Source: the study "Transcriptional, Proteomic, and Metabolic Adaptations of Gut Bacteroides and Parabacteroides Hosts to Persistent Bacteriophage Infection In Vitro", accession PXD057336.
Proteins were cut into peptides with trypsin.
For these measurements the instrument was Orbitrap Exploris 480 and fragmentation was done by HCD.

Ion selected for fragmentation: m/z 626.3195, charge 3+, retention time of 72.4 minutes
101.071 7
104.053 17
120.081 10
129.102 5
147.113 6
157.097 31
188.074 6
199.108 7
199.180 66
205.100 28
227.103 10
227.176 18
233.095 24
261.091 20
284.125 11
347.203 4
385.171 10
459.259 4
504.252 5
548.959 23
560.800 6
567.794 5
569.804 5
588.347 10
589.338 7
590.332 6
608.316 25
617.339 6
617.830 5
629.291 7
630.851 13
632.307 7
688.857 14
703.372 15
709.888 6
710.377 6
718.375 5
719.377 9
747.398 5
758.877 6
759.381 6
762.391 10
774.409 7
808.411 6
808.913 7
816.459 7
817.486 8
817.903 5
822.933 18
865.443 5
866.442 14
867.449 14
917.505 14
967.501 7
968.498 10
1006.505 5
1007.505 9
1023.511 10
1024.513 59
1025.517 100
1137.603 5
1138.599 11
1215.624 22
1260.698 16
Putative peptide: TMPEGTPFVTLDGVERK - 0.99
Modified residues: none | Calculated monoisotopic mass: 1875.9400 Da | Matched intensity: 29% | Bonds covered: 9 of 16 | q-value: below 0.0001 | Protein's organism: Bacteroides intestinalis | Observed mass: 1875.937 Da | Order not shown by the fragments: T1-M2, G5-T6, P7-V9, G13-R16
Annotation:
104.053,imm M
120.081,imm F
129.102,y1-H2O
147.113,y1
205.100,a2
233.095,b2
284.125,int. PEG
385.171,int. PEGT
459.259,y8++
548.959,y15+++
588.347,y5
629.291,int. PEGTPF
630.851,y11++
703.372,y6
709.888,y13++
774.409,y14++
816.459,y7
822.933,y15++
917.505,y8
1260.698,y11
Another precursor seems to contribute: IIGTFEEITAR, charge 2, m/z 625.34; its peaks: b2 227.176, y3 347.203, y6 718.375, y7 865.443, y9 1023.511